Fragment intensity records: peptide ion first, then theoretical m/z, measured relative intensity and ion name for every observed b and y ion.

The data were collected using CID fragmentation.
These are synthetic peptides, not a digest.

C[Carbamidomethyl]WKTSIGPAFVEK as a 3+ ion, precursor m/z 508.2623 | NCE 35
```
276.155/3 = y2
297.168/1 = y5++
332.150/2 = b5++
345.695/55 = y6++
347.117/6 = b2
374.205/100 = y7++
375.224/20 = y3
388.692/12 = b6++
417.202/9 = b7++
430.747/6 = y8++
465.729/4 = b8++
474.263/2 = y9++
475.212/4 = b3
501.247/12 = b9++
522.292/12 = y4
524.787/2 = y10++
574.781/3 = b10++
576.260/3 = b4
588.835/12 = y11++
593.329/17 = y5
624.316/3 = b11++
663.292/8 = b5
681.874/2 = y12++
688.837/4 = b12++
690.382/46 = y6
747.404/49 = y7
776.376/25 = b6
833.397/12 = b7
860.488/2 = y8
```

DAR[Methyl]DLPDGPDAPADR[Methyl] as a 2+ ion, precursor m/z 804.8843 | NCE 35
```
304.162/1 = y2
357.188/6 = b3
375.199/1 = y3
399.193/2 = b7++
472.251/24 = y4
512.738/3 = y10++
543.289/100 = y5
569.280/3 = y11++
585.299/6 = b5
653.307/1 = b13++
658.315/8 = y6
682.352/20 = b6
710.821/3 = b14++
711.852/6 = y13++
747.371/85 = y14++
755.368/3 = y7
797.379/100 = b7
812.390/52 = y8
854.400/2 = b8
927.417/2 = y9
951.453/5 = b9
1024.469/12 = y10
1066.480/69 = b10
1137.517/23 = b11
1234.570/3 = b12
1252.580/3 = y12
1305.607/2 = b13
1420.634/13 = b14
```

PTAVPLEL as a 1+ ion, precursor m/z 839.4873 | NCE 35
```
261.145/2 = y2
270.145/2 = b3
369.213/11 = b4
374.229/1 = y3
466.266/2 = b5
471.281/100 = y4
570.350/6 = y5
579.350/7 = b6
641.387/1 = y6
708.393/34 = b7
```

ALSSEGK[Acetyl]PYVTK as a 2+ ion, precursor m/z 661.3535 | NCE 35
```
248.160/12 = y2
272.160/4 = b3
347.229/5 = y3
389.229/1 = y6++
482.261/3 = y8++
488.235/11 = b5
510.292/2 = y4
525.777/5 = y9++
545.257/3 = b6
569.293/54 = y10++
607.345/100 = y5
625.835/4 = y11++
715.362/34 = b7
777.451/11 = y6
834.472/57 = y7
963.515/13 = y8
975.478/5 = b9
1050.547/14 = y9
1074.547/21 = b10
1137.579/19 = y10
1175.594/5 = b11
```

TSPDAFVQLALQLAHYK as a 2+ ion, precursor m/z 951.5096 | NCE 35
```
310.176/6 = y2
447.235/22 = y3
518.272/19 = y4
619.272/6 = b6
631.356/19 = y5
718.341/6 = b7
751.430/8 = y13++
759.415/17 = y6
846.399/6 = b8
857.470/100 = y15++
872.499/22 = y7
943.536/25 = y8
1030.520/6 = b10
1056.620/14 = y9
1143.604/6 = b11
1184.679/6 = y10
1283.747/6 = y11
1430.815/3 = y12
```

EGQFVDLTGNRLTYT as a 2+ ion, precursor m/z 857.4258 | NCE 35
```
283.129/14 = y2
315.130/6 = b3
384.177/7 = y3
462.198/6 = b4
463.241/1 = y8++
497.261/6 = y4
561.267/16 = b5
577.296/2 = y10++
609.299/7 = b11++
626.830/2 = y11++
653.362/17 = y5
665.841/12 = b12++
676.294/13 = b6
700.364/2 = y12++
716.365/64 = b13++
764.394/3 = y13++
767.405/20 = y6
789.378/100 = b7
792.904/3 = y14++
797.897/63 = b14++
824.426/76 = y7
890.425/19 = b8
925.474/67 = y8
947.447/4 = b9
1038.558/29 = y9
1061.490/4 = b10
1153.585/92 = y10
1217.591/25 = b11
1252.653/23 = y11
1330.675/43 = b12
1399.722/13 = y12
1431.723/47 = b13
```